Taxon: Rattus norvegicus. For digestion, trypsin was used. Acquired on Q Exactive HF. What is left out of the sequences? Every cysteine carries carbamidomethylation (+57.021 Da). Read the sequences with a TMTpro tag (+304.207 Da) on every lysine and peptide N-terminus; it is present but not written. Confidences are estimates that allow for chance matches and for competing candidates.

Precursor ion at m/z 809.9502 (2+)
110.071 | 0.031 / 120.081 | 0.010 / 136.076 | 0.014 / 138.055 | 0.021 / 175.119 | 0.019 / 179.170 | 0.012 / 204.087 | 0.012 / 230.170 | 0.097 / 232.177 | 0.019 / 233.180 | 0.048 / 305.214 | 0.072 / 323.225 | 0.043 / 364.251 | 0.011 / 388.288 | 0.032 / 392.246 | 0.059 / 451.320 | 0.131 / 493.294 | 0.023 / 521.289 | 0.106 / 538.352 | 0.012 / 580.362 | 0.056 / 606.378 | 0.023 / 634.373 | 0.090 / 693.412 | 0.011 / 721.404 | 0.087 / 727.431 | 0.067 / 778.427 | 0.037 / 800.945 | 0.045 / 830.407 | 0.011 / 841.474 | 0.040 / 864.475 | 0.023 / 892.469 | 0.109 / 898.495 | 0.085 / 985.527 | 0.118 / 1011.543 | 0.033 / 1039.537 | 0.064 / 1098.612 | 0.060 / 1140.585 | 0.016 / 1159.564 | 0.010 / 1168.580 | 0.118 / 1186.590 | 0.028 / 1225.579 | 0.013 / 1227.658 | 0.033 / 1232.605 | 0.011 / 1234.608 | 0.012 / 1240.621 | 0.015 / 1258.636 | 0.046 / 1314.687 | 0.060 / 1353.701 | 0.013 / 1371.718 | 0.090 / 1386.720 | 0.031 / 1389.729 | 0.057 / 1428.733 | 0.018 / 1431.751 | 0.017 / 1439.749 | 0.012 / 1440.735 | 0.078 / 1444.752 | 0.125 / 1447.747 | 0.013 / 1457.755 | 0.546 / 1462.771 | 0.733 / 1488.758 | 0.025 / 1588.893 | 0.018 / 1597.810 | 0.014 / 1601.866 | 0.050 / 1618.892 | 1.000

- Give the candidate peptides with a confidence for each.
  {"SELSGNFEK": "99%"}

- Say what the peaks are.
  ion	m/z
immonium F	120.081
cleaved tag	305.214
a1	364.251
b1	392.246
y1	451.320
a2	493.294
b2	521.289
y2	580.362
a3	606.378
b3	634.373
a4	693.412
b4	721.404
y3	727.431
b5	778.427
p-H2O++	800.945
y4	841.474
a6	864.475
b6	892.469
y5	898.495
y6	985.527
a7	1011.543
b7	1039.537
y7	1098.612
a8	1140.585
b8	1168.580
y8	1227.658
p	1618.892

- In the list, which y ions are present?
  y1, y2, y3, y4, y5, y6, y7 and y8.